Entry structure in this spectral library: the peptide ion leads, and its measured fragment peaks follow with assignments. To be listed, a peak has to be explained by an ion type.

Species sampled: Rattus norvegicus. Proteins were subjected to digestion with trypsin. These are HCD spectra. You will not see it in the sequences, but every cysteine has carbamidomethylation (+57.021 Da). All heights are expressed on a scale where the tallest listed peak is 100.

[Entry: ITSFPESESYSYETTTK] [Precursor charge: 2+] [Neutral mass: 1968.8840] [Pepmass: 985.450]
      m/z       int annotation
-----------------------------
  761.332     100.0     y13^2
 1521.658      85.2       y13
  284.160      56.4    b3-H2O
  215.139      28.0        b2
  421.244      24.4        a4
  834.866      24.0     y14^2
  431.228      24.0    b4-H2O
 1295.564      18.1       y11
 1079.488      15.2        y9
  187.144      13.6        a2
  302.170      13.2        b3
  829.393      12.2        y7
  207.113      12.0 internal-SF-CO
  752.325      10.6 y13-H2O^2
  227.102      10.3 internal-PE
  450.253       9.3        y4
  976.449       8.7 precursor-H2O^2
 1208.530       8.6       y10
  992.456       8.1        y8
 1424.602       7.8       y12
  197.128       7.6    b2-H2O
  120.081       7.2 immonium F
  449.238       6.9        b4
  742.359       6.5        y6
  318.144       6.1 internal-TSF-H2O
  443.179       5.7 internal-PESE
  579.295       5.6        y5
 1755.771       5.5       y15
  349.208       5.1        y3
 1503.634       4.8   y13-H2O
  248.159       4.3        y2
  314.134       3.8 internal-PES
  891.401       3.5        b8
  235.107       3.4 internal-SF
  336.154       3.3 internal-TSF
  869.875       3.1 y15-NH3^2
  199.107       3.0 internal-PE-CO
  147.113       2.8        y1
  873.405       2.5    b8-H2O
END
Probability: 99%

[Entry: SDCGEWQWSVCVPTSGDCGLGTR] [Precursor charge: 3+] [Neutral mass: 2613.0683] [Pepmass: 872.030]
      m/z       int annotation
-----------------------------
 1120.508     100.0       y11
  560.757      64.2     y11^2
  922.405      13.5        y9
  133.043      12.1 immonium C(cam)
  863.299      11.8        b7
  549.161      11.7        b5
  835.375      11.3        y8
 1049.379      10.5        b8
 1023.453      10.4       y10
 1102.500       8.9   y11-H2O
  232.112       8.8 internal-VC-CO
  735.237       8.5        b6
  663.326       7.9        y6
  260.107       7.4 internal-VC
 1217.464       6.2   b10-H2O
 1219.578       5.7       y12
  199.108       5.6 internal-PT
  159.092       5.6 immonium W
 1395.507       5.4       b11
  347.138       5.2 internal-SVC
  333.188       5.1        y3
 1379.608       4.9       y13
  551.751       4.7 y11-H2O^2
 1118.393       4.5    b9-H2O
  171.113       4.4 internal-GL
 1235.477       4.4       b10
 1136.411       3.8        b9
  363.097       3.6        b3
 1494.584       3.3       b12
  531.148       2.9    b5-H2O
  717.235       2.9    b6-H2O
  778.352       2.8        y7
  347.101       2.7 internal-CGE
  845.283       2.4    b7-H2O
  446.206       2.2 internal-SVCV
  503.294       2.2        y5
  175.118       2.1        y1
  359.174       2.0 internal-VCV
  707.247       2.0        a6
END
Probability: 99%